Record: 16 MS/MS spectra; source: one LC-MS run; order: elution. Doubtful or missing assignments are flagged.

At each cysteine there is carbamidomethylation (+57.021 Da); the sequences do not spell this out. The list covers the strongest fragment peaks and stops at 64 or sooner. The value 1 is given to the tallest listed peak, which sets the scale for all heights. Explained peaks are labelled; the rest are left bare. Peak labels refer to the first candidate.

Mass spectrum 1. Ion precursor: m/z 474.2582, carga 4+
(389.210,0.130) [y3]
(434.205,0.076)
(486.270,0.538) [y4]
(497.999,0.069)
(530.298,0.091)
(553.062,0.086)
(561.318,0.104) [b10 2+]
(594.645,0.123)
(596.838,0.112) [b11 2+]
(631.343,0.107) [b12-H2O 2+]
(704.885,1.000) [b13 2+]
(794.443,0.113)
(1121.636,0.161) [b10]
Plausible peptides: {"(fo)-LDTKPVSRPVASEPVDR": 0.20, "LDT(fo)KPVSRPVASEPVDR": 0.10, "LDTK(fo)PVSRPVASEPVDR": 0.05}
The doubt is over which residue is modified.
Measured neutral mass: 1893.004 Da

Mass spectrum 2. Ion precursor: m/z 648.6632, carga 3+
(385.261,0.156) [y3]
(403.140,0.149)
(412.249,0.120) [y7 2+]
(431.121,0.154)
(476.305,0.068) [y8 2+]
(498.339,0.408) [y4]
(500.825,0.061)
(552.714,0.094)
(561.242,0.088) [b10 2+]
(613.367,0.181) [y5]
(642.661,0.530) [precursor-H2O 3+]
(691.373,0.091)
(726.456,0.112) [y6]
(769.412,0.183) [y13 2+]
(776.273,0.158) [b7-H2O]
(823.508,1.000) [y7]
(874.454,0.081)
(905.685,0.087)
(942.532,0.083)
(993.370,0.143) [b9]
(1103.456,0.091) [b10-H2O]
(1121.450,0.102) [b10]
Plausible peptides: {"GPDHPHEAQKPLDLPIR and an aluminium ion in place of three protons (+23.958 Da), position not fixed by the fragments": 0.40}
Measured neutral mass: 1942.968 Da

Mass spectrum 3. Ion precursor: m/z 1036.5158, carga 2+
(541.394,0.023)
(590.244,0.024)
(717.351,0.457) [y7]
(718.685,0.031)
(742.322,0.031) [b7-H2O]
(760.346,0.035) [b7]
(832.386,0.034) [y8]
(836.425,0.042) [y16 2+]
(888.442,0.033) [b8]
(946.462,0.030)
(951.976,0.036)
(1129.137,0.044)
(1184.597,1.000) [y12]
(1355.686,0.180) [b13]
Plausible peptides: {"AVTETEEKPAALDPSSEAAR": 0.90}
Elemental formula: C86H142N24O35 | Explained intensity: 91% | Measured neutral mass: 2071.017 Da

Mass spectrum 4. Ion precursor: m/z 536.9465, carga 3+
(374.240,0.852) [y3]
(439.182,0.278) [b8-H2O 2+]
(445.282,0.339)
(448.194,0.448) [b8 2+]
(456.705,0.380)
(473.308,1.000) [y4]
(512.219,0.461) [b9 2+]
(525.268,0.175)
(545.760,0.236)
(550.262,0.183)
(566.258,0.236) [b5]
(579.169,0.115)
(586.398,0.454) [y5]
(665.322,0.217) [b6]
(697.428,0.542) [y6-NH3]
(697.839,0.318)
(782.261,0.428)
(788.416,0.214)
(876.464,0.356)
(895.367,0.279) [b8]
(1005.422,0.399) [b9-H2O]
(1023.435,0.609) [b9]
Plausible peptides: {"LKDANVDDQIVLNK with an aluminium ion in place of three protons (+23.958 Da); the site is not settled": 0.40}
Measured neutral mass: 1607.818 Da

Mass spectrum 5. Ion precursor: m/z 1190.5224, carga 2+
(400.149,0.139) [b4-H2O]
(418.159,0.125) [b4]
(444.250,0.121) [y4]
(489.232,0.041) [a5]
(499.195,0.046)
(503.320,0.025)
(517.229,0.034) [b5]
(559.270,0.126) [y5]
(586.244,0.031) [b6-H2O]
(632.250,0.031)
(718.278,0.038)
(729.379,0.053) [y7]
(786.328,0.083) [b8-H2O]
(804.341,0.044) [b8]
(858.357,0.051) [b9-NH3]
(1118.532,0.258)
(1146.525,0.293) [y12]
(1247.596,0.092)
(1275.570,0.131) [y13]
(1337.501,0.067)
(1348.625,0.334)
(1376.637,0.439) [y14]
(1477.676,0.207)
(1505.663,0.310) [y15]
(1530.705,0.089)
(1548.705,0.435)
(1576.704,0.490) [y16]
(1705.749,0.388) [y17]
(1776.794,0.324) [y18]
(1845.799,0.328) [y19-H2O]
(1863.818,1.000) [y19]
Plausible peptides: {"NSSEVSAEAETEGGSS(fo)TAVDEAPK": 0.30, "NSSEVSAEAETEGGS(fo)STAVDEAPK": 0.30, "NSSEVSAEAETEGGSST(fo)AVDEAPK": 0.15, "NSSEVSAEAET(fo)EGGSSTAVDEAPK": 0.10}
The doubt is over which residue is modified.
Measured neutral mass: 2379.030 Da

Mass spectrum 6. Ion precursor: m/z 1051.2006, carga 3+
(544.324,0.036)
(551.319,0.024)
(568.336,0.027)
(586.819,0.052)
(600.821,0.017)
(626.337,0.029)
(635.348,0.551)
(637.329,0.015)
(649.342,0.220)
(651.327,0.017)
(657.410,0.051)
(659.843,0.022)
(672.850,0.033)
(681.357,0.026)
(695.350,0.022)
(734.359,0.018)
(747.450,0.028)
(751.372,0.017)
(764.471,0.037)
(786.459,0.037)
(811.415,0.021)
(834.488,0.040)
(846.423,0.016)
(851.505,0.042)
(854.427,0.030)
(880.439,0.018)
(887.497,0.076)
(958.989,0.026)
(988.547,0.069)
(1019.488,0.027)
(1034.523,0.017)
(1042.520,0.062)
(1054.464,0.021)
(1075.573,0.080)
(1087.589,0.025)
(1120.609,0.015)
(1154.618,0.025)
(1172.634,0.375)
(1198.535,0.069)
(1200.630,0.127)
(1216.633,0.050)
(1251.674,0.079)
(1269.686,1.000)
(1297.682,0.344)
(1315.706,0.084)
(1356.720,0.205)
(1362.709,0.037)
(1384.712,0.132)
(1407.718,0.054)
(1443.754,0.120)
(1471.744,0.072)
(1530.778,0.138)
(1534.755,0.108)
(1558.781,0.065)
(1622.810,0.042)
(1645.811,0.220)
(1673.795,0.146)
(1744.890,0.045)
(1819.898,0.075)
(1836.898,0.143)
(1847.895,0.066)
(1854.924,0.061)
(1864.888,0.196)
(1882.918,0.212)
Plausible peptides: no confident match
Measured neutral mass: 3150.580 Da

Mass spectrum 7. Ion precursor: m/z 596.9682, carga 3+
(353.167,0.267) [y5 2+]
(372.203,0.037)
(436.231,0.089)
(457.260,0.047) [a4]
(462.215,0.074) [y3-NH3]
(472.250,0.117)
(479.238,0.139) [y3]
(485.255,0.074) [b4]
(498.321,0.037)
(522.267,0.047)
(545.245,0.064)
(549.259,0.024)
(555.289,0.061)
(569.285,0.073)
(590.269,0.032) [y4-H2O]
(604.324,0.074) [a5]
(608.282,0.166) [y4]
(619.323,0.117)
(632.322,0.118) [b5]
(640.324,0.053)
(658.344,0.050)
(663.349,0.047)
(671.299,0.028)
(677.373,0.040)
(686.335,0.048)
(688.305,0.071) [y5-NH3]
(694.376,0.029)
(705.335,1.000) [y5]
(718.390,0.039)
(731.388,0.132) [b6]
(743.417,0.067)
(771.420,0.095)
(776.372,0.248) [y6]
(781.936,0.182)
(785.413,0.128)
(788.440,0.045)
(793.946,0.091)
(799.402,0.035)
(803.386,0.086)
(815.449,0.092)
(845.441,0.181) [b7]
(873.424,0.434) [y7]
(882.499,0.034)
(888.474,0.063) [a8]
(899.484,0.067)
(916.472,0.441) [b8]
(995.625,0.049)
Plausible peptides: {"LYAHFVNAPAPEW(kyn)NR": 0.85}
Elemental formula: C83H117N23O22 | Explained intensity: 64% | Measured neutral mass: 1787.883 Da

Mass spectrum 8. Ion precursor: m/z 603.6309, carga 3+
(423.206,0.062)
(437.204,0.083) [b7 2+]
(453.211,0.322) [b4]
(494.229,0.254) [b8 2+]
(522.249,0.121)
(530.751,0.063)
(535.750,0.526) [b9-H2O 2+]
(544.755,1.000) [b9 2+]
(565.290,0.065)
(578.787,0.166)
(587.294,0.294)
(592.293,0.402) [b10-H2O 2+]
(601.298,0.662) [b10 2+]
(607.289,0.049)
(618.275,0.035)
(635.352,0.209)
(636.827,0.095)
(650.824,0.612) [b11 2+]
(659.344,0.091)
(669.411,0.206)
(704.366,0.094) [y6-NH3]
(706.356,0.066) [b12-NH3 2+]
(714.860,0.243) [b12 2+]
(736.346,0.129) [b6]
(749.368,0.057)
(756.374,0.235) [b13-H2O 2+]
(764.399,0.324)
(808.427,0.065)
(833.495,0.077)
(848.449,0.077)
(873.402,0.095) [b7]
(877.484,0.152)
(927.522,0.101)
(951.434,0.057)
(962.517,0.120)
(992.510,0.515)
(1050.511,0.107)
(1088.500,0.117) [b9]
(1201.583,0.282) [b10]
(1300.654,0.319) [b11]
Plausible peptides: {"HLSDPWHNTIVQTFN": 0.99}
Elemental formula: C82H117N23O24 | Explained intensity: 64% | Measured neutral mass: 1807.871 Da

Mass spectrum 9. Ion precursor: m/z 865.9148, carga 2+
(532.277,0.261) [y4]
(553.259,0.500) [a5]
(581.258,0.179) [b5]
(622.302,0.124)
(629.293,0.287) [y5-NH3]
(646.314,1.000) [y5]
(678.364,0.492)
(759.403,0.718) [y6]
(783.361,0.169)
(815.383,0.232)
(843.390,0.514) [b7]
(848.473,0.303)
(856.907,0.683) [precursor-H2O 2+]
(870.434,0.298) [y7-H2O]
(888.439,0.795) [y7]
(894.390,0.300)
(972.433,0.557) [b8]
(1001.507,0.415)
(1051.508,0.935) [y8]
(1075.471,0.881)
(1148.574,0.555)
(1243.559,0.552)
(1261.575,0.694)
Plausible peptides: {"VQELSVYEINELDR with an aluminium ion in place of three protons (+23.958 Da) (unlocalised)": 0.40}
Measured neutral mass: 1729.815 Da

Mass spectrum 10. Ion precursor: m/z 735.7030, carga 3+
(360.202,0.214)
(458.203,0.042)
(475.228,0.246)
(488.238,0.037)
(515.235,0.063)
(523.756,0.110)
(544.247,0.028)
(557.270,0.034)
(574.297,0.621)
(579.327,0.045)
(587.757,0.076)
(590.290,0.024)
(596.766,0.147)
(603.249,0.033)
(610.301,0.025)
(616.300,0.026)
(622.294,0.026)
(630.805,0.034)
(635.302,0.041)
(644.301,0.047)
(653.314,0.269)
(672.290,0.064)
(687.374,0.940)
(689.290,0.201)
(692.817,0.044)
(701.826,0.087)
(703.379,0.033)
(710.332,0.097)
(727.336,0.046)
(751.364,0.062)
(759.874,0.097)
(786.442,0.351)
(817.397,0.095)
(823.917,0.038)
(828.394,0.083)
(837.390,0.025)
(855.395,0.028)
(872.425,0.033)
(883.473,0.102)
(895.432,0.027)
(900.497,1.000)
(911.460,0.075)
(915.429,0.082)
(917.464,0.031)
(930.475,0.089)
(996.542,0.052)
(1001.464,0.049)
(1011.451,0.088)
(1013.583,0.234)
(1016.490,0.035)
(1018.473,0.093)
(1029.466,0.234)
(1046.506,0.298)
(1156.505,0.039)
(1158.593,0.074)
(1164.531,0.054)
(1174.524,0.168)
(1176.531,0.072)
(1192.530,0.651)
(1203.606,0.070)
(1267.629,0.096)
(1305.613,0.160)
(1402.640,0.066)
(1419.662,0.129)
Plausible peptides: none found
Measured neutral mass: 2204.087 Da

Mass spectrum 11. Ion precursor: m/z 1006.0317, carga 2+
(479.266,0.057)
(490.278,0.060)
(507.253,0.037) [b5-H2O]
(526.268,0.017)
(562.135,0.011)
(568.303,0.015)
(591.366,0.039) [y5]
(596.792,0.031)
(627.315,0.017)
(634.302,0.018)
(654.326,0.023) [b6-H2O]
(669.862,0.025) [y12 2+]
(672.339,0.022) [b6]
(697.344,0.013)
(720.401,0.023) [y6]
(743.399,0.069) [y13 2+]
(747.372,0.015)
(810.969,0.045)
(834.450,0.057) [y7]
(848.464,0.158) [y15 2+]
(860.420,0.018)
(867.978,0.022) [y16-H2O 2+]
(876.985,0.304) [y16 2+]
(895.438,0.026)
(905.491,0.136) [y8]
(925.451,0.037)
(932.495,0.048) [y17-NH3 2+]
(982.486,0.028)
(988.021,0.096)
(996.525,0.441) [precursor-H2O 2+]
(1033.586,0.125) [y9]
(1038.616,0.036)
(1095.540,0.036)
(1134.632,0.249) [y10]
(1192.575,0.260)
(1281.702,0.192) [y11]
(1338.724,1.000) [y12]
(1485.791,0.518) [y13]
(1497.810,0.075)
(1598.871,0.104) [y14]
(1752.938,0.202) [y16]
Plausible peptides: {"EQGPLFGFTKANELFVGR at M+1": 0.99}
Elemental formula: C93H140N24O26 | Explained intensity: 81% | Measured neutral mass: 2010.049 Da (M+1 peak)

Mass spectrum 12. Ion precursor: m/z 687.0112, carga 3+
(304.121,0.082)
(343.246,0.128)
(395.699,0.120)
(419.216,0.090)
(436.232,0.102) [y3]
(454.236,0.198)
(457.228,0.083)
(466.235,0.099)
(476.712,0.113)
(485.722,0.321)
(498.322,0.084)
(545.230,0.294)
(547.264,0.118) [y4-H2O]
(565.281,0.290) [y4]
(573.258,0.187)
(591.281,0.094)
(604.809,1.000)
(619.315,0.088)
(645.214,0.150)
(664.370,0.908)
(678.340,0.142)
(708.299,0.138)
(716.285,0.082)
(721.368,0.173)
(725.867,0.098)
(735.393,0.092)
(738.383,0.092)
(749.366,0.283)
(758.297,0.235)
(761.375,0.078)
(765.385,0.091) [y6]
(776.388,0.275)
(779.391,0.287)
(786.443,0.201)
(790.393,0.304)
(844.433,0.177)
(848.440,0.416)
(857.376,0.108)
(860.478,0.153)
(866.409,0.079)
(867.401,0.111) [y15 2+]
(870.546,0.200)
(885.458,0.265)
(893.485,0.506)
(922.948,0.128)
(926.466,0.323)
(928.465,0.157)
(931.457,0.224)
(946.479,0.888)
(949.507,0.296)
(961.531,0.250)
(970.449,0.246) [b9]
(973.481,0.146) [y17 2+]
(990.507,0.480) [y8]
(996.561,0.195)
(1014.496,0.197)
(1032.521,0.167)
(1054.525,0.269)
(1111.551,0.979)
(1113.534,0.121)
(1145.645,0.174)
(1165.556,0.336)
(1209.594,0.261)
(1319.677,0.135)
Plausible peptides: {"IVIGLYGDDVPQTVENFR with an aluminium ion in place of three protons (+23.958 Da); the site is not settled": 0.40}
Measured neutral mass: 2058.012 Da

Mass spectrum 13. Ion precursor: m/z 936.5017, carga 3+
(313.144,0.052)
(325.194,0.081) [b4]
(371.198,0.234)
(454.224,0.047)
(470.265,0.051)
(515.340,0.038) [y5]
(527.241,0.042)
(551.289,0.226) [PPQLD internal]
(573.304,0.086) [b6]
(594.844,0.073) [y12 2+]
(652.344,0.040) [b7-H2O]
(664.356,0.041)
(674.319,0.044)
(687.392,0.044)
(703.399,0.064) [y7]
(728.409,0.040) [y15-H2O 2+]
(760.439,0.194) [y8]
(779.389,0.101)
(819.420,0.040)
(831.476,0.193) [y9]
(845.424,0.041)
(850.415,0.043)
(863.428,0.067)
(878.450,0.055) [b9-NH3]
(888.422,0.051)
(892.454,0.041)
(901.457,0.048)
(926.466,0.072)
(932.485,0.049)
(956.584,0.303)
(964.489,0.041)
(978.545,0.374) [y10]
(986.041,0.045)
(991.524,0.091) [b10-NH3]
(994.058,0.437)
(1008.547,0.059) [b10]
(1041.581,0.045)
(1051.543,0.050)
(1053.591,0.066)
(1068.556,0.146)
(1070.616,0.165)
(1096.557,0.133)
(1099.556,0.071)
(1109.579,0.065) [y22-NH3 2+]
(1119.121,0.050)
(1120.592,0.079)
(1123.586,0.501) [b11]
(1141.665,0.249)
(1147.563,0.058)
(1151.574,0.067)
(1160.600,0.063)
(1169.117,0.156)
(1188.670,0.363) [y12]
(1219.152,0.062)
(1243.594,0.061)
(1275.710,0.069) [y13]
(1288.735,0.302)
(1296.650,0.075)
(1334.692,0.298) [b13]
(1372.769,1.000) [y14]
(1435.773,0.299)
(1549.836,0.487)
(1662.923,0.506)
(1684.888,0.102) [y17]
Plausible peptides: {"APVGFTPPQLDPNTPSPIFAGSTGGLLR": 0.90}
Elemental formula: C128H199N33O38 | Explained intensity: 44% | Measured neutral mass: 2806.483 Da

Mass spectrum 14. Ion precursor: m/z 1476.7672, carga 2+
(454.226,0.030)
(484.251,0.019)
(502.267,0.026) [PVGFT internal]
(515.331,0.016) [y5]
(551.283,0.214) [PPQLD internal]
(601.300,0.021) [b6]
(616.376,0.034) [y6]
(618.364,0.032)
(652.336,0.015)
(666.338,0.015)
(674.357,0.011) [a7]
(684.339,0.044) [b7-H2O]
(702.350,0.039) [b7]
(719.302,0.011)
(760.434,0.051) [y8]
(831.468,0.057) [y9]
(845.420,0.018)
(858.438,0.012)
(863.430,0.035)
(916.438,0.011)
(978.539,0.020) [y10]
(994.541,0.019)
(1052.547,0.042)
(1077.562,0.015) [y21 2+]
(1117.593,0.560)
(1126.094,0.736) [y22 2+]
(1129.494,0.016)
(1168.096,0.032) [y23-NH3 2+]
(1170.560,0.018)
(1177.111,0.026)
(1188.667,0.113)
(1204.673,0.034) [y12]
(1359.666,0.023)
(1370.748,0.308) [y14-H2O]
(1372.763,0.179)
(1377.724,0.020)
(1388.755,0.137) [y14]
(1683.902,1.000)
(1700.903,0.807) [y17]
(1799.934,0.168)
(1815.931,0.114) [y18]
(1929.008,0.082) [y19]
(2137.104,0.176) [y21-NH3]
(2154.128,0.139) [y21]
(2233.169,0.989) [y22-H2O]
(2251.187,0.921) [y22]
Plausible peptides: {"EAPVGFTPPQLDPNTPSP(ox)IFAGSTGGLLR": 0.40, "EAPVGFTPPQLDPNTP(ox)SPIFAGSTGGLLR": 0.25, "EAPVGFTPPQLDP(ox)NTPSPIFAGSTGGLLR": 0.10}
The doubt is over which residue is modified.
Measured neutral mass: 2951.520 Da

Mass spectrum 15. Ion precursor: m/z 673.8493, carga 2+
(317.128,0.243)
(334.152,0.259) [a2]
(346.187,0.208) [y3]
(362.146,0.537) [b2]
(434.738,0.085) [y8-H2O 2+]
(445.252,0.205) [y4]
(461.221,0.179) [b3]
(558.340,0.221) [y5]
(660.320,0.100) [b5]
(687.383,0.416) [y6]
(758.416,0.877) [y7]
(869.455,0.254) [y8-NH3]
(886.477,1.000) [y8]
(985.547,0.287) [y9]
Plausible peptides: {"(fo)-WFVQAELVNGR": 0.90}
Elemental formula: C62H91N17O17 | Explained intensity: 95% | Taxon: Arabidopsis thaliana | Measured neutral mass: 1345.684 Da

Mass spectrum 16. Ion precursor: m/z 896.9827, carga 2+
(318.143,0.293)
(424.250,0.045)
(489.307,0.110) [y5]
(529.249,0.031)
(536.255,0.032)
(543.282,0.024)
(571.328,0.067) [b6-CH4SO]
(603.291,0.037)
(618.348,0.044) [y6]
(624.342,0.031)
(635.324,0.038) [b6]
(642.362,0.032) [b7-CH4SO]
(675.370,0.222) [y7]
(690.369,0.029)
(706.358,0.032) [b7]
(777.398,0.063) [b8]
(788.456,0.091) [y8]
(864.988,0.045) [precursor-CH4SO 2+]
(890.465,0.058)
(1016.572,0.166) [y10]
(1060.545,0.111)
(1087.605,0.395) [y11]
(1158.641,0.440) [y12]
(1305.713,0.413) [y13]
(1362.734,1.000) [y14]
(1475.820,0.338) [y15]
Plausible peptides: {"VAM(ox)IGFAAS(fo)LLGEALTGK": 0.90}
Elemental formula: C80H133N19O25S | Explained intensity: 83% | Measured neutral mass: 1791.951 Da

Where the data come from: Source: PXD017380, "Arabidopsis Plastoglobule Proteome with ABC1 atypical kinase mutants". Taxonomy: Arabidopsis thaliana. Recorded for this sample: strain: Col-0; time: 2.5 weeks growth; medium: soil, 16 hour photoperiod. Digested with trypsin. Source instrument: Q Exactive.